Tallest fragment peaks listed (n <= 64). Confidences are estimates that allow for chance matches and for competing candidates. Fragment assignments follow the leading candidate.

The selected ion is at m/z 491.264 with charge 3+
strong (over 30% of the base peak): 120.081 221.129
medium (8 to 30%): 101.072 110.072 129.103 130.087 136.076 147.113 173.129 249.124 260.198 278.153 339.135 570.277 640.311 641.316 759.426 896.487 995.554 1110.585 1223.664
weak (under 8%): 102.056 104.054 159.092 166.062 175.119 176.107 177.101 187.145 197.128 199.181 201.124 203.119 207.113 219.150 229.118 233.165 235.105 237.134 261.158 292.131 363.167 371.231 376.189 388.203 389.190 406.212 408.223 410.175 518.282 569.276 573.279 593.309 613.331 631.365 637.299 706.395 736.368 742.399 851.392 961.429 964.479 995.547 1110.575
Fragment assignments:
mz,ion
147.113,y1 +K
260.198,y2 +L
518.282,y4 +EE
631.365,y5 +L
759.426,y6 +Q
896.487,y7 +H
995.554,y8 +V
1110.575,y9 +D
1223.664,y10 +I
249.124,b2 +TF
129.103,y1-H2O
130.087,y1-NH3
371.231,y3-H2O
742.399,y6-NH3
221.129,a2
201.124,internal-ID-CO
229.118,internal-ID
233.165,internal-FI-CO
237.134,internal-VH
261.158,internal-FI
376.189,internal-FID
101.072,imm(Q)
102.056,imm(E)
110.072,imm(H)
120.081,imm(F)
What it could be:
1) TFIDVHQLEELK (prob. 0.99)
Calculated mass: 1470.7718 Da; Share of listed intensity explained: 64%; Protein: Alanine--tRNA ligase (Tb06.3D8.610, Q583T3); Species: Trypanosoma brucei; Precursor neutral mass: 1470.770 Da

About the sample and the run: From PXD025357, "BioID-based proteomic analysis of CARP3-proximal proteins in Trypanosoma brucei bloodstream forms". The sample originates from Trypanosoma brucei. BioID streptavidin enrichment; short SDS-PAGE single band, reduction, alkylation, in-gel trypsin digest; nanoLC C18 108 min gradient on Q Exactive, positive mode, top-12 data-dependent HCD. Conditions of this sample: material: cells; time: bloodstream form. Protease for the digest: trypsin. The experiment used Q Exactive as its mass spectrometer. These are deconvoluted peaks, so an ion of higher charge, the precursor included, can appear at its 1+ m/z.